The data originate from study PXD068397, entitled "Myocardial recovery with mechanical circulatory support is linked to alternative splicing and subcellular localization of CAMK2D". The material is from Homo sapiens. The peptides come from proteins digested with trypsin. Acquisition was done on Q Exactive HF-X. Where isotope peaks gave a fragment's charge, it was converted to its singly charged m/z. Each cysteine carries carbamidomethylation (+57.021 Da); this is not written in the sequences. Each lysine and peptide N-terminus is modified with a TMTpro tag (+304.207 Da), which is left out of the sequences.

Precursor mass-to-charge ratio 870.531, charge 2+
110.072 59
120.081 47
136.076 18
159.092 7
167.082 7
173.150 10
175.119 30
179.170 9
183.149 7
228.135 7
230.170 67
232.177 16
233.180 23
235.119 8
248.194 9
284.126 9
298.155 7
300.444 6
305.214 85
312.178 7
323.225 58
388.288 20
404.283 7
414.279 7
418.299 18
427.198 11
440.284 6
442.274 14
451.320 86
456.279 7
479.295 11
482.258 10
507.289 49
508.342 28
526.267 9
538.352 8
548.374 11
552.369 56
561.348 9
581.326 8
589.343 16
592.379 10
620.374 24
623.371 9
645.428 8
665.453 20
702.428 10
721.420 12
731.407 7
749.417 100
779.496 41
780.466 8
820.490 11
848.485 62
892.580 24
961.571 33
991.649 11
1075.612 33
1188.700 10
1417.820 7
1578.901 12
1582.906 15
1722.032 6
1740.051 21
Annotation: [(749.417, "b3"), (451.320, "y1"), (305.214, "intact tag"), (848.485, "b4"), (552.369, "y2"), (507.289, "b1"), (779.496, "y4"), (961.571, "b5"), (1075.612, "b6"), (892.580, "y5"), (620.374, "b2"), (1740.051, "precursor"), (665.453, "y3"), (721.420, "a3"), (479.295, "a1"), (820.490, "a4"), (991.649, "y6"), (1188.700, "b7"), (592.379, "a2"), (159.092, "imm(W)"), (731.407, "b3-H2O"), (228.135, "IN internal"), (440.284, "VINI internal")]
Hits: {"W(ox)LEVINITK": "probable"}
Mods: oxidation on W1
Elemental formula: C69[13C]14H136N14[15N]4O21
Theoretical neutral mass: 1739.0479 Da
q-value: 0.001
From protein: Titin (TTN, Q8WZ42)
Position in protein: 15016-15024
Organism: Homo sapiens
Neutral mass: 1739.047 Da
Residues the ladder does not order: none